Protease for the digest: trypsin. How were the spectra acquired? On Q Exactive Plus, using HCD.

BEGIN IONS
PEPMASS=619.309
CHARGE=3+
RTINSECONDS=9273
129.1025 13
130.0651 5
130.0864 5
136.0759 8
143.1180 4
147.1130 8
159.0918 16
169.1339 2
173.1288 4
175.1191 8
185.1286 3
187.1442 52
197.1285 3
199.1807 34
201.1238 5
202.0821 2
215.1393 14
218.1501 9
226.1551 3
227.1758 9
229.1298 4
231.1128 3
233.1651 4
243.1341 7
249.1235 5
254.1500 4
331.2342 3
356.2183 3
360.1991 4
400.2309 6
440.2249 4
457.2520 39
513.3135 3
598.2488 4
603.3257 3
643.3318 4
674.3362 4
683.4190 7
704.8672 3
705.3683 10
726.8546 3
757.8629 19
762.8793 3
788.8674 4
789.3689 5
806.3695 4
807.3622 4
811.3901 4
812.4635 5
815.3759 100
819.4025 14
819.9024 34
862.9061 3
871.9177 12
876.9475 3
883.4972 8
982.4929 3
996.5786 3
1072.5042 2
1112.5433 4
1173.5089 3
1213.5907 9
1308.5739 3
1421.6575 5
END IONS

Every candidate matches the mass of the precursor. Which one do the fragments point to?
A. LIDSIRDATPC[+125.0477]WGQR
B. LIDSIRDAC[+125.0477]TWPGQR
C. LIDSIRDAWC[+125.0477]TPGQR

The answer is B.

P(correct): 99%
Interpreted peaks: 175.1191 y1; 360.1991 y3; 457.2520 y4; 229.1298 y4^2; 643.3318 y5; 757.8629 y12^2; 815.3759 y13^2; 871.9177 y14^2; 227.1758 b2; 1112.5433 b9; 1213.5907 b10; 440.2249 y4-NH3; 806.3695 y13-H2O^2; 862.9061 y14-H2O^2; 199.1807 a2; 173.1288 internal-SI-CO; 201.1238 internal-SI; 159.0918 immonium W